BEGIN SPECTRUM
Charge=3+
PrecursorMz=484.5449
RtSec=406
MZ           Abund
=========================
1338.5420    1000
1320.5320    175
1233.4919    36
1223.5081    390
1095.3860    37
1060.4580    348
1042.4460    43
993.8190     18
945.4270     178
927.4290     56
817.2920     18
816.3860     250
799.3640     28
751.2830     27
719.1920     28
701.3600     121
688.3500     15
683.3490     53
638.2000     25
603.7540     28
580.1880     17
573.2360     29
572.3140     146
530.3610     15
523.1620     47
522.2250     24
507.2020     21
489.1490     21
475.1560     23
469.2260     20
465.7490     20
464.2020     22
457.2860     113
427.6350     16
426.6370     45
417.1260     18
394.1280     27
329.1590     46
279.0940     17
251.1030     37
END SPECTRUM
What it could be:
* IDYDEDEDGRPK: secure, 99%
Mods: none; Molecular formula: C60H90N16O26; Theoretical neutral mass: 1450.6212 Da; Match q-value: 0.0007; Cleavage: one end was not made by the enzyme
Peaks accounted for: 457.2860 (y_4) | 572.3140 (y_5) | 701.3600 (y_6) | 816.3860 (y_7) | 945.4270 (y_8) | 1060.4580 (y_9) | 1223.5081 (y_10) | 1338.5420 (y_11) | 507.2020 (b_4) | 751.2830 (b_6) | 683.3490 (y_6-H2O) | 799.3640 (y_7-NH3) | 927.4290 (y_8-H2O) | 1042.4460 (y_9-H2O) | 522.2250 (y_9-NH3++) | 603.7540 (y_10-NH3++) | 1320.5320 (y_11-H2O) | 329.1590 (int(DGR)) | 417.1260 (int(DEDG)) | 489.1490 (int(DEDE))

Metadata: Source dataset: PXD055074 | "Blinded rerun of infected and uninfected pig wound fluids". organism=Sus scrofa domesticus. Sample conditions: material: wound fluid from dressing; time: 24 hours post infection (day 1); extract: endogenous peptides (30 kDa filtrate). The protein sample was treated with trypsin for digestion. Spectrometer: timsTOF HT.